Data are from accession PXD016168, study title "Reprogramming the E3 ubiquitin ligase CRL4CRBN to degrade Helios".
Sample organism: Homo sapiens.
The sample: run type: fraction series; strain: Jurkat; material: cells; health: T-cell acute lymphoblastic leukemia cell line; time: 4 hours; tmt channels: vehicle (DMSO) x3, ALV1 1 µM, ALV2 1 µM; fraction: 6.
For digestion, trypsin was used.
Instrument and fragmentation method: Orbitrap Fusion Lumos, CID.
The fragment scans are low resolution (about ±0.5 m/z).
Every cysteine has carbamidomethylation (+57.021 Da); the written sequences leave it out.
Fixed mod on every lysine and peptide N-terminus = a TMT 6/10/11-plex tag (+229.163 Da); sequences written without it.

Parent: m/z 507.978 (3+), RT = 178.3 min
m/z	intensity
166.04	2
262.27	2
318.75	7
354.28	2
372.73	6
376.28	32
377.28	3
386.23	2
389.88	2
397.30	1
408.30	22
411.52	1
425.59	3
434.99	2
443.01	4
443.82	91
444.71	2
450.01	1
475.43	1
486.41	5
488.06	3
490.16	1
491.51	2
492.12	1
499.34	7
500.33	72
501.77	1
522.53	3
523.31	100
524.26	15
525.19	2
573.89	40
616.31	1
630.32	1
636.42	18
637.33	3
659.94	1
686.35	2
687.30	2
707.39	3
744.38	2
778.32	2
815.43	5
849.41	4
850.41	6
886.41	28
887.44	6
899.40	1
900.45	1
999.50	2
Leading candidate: ISWQAAIFK
ID confidence: 99%
Chemical formula: C68[13C]8H118N14[15N]2O16
Calculated mass: 1520.9121 Da
Explained intensity: 87%
Bonds covered: 5 of 8
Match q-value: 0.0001
Observed mass: 1520.912 Da
Order not fixed by the main ion series: I1-Q4
Fragment annotation:
y2^2: 262.27
y3^2: 318.75
y4^2: 354.28
b4^2: 372.73
y1: 376.28
y1 isotope: 377.28
b5^2: 408.30
b6^2: 443.82
b7^2: 500.33
y2: 523.31
y2 isotope: 524.26
b8^2: 573.89
y3: 636.42
y3 isotope: 637.33
y4: 707.39
b4: 744.38
b5: 815.43
b6: 886.41
b6 isotope: 887.44
b7: 999.50